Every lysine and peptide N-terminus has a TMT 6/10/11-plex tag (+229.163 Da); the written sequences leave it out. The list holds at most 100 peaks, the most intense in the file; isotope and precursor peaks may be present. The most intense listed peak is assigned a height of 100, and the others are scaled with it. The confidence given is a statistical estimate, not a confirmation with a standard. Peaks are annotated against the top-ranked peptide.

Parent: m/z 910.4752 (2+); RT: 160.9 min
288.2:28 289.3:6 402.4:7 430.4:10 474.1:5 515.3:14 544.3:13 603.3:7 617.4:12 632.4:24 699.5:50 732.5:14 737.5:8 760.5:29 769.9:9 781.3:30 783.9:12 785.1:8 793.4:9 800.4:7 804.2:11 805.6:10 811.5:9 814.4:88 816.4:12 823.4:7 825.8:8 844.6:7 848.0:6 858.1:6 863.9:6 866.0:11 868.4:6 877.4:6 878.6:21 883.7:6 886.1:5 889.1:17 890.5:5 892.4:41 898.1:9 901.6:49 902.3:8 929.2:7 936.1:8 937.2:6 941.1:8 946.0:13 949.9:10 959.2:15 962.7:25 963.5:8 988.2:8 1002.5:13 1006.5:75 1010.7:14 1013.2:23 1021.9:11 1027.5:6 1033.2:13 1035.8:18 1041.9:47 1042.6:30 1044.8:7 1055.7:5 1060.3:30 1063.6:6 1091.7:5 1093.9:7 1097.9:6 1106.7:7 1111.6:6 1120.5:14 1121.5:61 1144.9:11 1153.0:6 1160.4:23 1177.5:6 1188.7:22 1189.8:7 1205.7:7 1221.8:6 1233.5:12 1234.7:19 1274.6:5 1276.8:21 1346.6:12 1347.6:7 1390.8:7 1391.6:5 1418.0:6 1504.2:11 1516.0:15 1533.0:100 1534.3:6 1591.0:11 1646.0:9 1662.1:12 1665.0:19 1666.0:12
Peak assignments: 1533.0 = b12+, 814.4 = y7+, 1006.5 = b7+, 901.6 = precursor-H2O++, 1060.3 = y9+, 760.5 = b5+, 288.2 = y2+, 1276.8 = y11+, 1120.5 = b8+, 732.5 = a5+, 544.3 = b3+, 1233.5 = b9+, 1346.6 = b10+, 430.4 = b2+, 1646.0 = b13+, 1347.6 = b10+ iso1, 1390.8 = y12+, 402.4 = a2+, 1205.7 = a9+, 603.3 = a4+, 1391.6 = y12+ iso1, 474.1 = y4+
Interpretation: SLNSEMDNILAN[+0.9840]LR (confidence 0.55); else SLNSEMDN[+0.9840]ILANLR (confidence 0.40)
Source protein: Trifunctional enzyme subunit alpha, mitochondrial (Hadha, Q8BMS1)
Residues: 647-660
Precursor neutral mass: 1818.936 Da

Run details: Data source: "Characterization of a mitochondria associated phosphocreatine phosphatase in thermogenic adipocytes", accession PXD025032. The specimen is from Mus musculus. Adipose tissue lysed in SDS buffer, reduced, alkylated, methanol/chloroform precipitated, Lys-C/trypsin digested, C18 cleanup, TMTpro labelled and pooled, basic pH reversed-phase fractionation, LC-MS on Orbitrap Fusion Lumos. Proteolytic enzyme: trypsin. Instrument: Orbitrap Fusion Lumos, CID. MS2 resolution: low (0.5 m/z tolerance).